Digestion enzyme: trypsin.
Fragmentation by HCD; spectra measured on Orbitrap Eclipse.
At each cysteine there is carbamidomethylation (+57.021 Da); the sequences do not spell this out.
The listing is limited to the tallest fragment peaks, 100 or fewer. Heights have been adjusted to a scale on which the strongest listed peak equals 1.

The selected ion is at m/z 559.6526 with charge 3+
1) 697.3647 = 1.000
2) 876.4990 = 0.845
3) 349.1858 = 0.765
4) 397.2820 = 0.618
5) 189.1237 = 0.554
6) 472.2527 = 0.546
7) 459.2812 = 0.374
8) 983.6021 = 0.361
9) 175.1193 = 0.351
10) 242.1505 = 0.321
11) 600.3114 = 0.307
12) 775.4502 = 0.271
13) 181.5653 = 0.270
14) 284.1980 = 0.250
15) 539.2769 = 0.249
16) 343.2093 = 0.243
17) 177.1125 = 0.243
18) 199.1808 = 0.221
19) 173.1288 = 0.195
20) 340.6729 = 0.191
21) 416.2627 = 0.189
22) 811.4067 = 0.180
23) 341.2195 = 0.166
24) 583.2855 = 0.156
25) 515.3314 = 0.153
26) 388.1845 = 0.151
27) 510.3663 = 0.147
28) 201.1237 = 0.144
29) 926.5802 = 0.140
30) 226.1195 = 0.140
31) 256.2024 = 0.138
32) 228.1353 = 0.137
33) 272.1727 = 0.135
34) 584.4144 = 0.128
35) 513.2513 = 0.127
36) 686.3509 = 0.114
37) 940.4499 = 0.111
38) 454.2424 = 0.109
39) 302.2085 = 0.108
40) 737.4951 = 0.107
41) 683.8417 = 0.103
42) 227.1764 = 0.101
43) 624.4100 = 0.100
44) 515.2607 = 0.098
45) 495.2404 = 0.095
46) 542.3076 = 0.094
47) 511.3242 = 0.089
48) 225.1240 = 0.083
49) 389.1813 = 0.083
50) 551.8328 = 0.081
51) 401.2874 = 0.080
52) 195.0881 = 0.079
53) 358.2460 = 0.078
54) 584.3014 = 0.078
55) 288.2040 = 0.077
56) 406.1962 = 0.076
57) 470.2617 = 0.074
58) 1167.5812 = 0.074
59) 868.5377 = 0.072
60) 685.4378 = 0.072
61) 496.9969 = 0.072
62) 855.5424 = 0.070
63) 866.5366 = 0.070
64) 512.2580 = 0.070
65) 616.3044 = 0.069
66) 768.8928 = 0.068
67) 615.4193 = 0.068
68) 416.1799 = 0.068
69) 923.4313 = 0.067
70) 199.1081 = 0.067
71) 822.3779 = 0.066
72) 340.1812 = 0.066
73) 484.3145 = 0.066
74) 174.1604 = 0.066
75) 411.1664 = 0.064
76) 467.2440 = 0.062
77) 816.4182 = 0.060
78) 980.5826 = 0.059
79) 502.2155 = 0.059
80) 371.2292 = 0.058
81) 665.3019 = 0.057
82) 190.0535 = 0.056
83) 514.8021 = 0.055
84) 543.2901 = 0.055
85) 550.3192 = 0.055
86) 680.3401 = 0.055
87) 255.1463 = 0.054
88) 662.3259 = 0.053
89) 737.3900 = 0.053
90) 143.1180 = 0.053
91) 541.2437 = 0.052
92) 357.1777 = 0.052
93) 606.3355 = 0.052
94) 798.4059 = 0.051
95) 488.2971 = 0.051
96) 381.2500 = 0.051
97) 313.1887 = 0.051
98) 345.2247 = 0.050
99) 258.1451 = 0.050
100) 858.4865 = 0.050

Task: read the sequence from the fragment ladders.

For precursor m/z 559.6526 and charge 3+: neutral mass 1675.936 Da.

y ions in order from the C-terminus, measured from water plus a proton (19.018):
y1 175.1193: +156.1015 = R
y2 272.1727: +97.0534 = P
y3 343.2093: +71.0366 = A
y4 472.2527: +129.0434 = E
y5 600.3114: +128.0587 = Q
y6 697.3647: +97.0533 = P
y7 811.4067: +114.0420 = N
y8 940.4499: +129.0432 = E
y10 1167.5812: +227.1313 = a gap that fits A + R, or L/I + N, or Q + V (order open)
What remains between the final y ion and the whole peptide (MH+)? 509.36 = a stretch that the mass alone does not identify

The b series is read from the N-terminus and starts from a proton (1.007):
b2 227.1764: +226.1691 = possibly L/I + L/I
b? 397.2820: +170.1056 = a gap that fits A + V, or G + L/I (order open)
b? 510.3663: +113.0843 = L/I
b? 737.4951: +227.1288 = a gap that fits A + R, or L/I + N, or Q + V (order open)
b? 866.5366: +129.0415 = E
b? 980.5826: +114.0460 = N

That gives [226.1691 Da][170.1056 Da]L[227.1288 Da]ENPQEAPR; these steps do not settle the rest. L is written for L/I.

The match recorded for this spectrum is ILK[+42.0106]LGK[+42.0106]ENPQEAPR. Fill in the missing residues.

IL weighs 226.168, for the gap of 226.1691.
K[+42.0106] weighs 170.106, for the gap of 170.1056.
GK[+42.0106] weighs 227.127, for the gap of 227.1288.
Its calculated mass is 1675.926 Da, and the precursor gives 1675.936.

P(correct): 0.90
Ion assignments: 175.1193 is y1; 272.1727 is y2; 343.2093 is y3; 472.2527 is y4; 600.3114 is y5; 697.3647 is y6; 349.1858 is y6(2+); 811.4067 is y7; 940.4499 is y8; 1167.5812 is y10; 227.1764 is b2; 397.2820 is b3; 510.3663 is b4; 284.1980 is b5(2+); 737.4951 is b6; 866.5366 is b7; 980.5826 is b8; 255.1463 is y2-17; 454.2424 is y4-18; 583.2855 is y5-17; 680.3401 is y6-17; 340.1812 is y6-18(2+); 340.6729 is y6-17(2+); 923.4313 is y8-17; 199.1808 is a2; 226.1195 is int(PQ); 228.1353 is int(GK[+42.0106]); 341.2195 is int(K[+42.0106]LG); 357.1777 is int(GK[+42.0106]E); 470.2617 is int(LGK[+42.0106]E); 511.3242 is int(K[+42.0106]LGK[+42.0106]); 143.1180 is imm(K(ac))